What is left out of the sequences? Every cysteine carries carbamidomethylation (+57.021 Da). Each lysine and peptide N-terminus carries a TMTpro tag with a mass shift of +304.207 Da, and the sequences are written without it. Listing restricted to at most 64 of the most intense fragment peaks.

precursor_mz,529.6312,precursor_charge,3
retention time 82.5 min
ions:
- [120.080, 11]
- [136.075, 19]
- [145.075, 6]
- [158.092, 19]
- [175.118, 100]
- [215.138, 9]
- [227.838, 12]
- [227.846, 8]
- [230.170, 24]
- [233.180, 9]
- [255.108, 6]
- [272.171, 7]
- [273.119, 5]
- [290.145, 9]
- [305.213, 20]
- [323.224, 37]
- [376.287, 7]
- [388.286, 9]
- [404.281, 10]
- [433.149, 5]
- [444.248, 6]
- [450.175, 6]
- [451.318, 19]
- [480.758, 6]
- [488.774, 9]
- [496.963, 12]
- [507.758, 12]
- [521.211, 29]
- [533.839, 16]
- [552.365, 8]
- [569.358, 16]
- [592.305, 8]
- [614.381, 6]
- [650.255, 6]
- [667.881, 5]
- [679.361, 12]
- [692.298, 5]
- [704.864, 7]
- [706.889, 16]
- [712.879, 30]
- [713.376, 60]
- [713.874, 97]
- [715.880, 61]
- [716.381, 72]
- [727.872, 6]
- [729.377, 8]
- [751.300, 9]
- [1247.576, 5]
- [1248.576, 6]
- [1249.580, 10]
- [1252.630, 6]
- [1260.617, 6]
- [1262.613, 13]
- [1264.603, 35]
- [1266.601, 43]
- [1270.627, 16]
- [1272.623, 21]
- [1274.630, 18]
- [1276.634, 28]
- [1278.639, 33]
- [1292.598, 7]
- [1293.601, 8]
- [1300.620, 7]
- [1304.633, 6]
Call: VKTEACDR
ID confidence: almost certain
Matched intensity: 25%
Cleavages seen: 7 of 7
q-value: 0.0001
Species: Homo sapiens
Neutral mass: 1585.872 Da
Order taken from the database: none
Peaks accounted for:
158.092	y1-NH3
175.118	y1
273.119	y2-NH3
290.145	y2
305.213	whole tag
376.287	a1
404.281	b1
433.149	y3-NH3
450.175	y3
521.211	y4
533.839	b4^2
569.358	b5^2
592.305	y7^2
650.255	y5
706.889	b7^2
751.300	y6

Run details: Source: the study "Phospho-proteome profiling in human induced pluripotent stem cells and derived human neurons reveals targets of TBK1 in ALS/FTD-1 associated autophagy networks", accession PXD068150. Origin (species): Homo sapiens. Cell pellets lysed in guanidine HCl, reduced, alkylated, LysC/trypsin digested, TMTpro 18-plex labelled and pooled; TiO2 phosphopeptide enrichment with flow-through kept; high-pH reversed-phase fractionation; Orbitrap LC-MS/MS with HCD MS2. Recorded for this sample: method: TMTpro 18-plex, Orbitrap HCD MS2. Proteins were subjected to digestion with trypsin. Fragmentation used: HCD.